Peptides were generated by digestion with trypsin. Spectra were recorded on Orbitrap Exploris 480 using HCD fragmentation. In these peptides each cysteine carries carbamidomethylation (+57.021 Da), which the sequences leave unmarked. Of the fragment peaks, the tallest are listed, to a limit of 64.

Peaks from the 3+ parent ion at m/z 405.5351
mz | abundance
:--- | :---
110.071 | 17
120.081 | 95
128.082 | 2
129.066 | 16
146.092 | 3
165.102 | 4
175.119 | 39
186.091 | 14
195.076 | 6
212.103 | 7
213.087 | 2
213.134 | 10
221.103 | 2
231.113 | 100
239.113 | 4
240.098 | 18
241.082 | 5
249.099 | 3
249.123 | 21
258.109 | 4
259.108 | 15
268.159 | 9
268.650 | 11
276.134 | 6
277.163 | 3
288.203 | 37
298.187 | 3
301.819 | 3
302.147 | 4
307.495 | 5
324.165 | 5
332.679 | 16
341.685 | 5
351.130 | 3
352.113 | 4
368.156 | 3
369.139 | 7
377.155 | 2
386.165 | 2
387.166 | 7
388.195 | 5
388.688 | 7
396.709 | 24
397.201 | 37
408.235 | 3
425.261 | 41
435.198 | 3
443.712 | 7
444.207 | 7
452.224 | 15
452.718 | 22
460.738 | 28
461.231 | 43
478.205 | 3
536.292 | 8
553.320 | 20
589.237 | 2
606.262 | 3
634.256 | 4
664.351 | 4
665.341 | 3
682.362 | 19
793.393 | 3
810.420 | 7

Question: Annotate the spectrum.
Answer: 175.119 (y1), 288.203 (y2), 425.261 (y3), 213.134 (y3++), 553.320 (y4), 277.163 (y4++), 682.362 (y5), 341.685 (y5++), 810.420 (y6), 408.235 (y3-NH3), 536.292 (y4-NH3), 268.650 (y4-NH3++), 664.351 (y5-H2O), 665.341 (y5-NH3), 332.679 (y5-H2O++), 793.393 (y6-NH3), 396.709 (y6-H2O++), 397.201 (y6-NH3++), 460.738 (y7-H2O++), 461.231 (y7-NH3++), 259.108 (b2-H2O), 387.166 (b3-H2O), 249.123 (a2), 240.098 (internal-QE-H2O), 258.109 (internal-QE), 276.134 (internal-FQ), 368.156 (internal-QQE-H2O), 386.165 (internal-QQE), 110.071 (immonium H), 120.081 (immonium F)

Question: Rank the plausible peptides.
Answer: EFQQEQHLR
Match confidence: confident, 98%

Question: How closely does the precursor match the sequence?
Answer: theoretical_mz=405.5353; error=-0.4 ppm.

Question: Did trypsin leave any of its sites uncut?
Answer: There are none.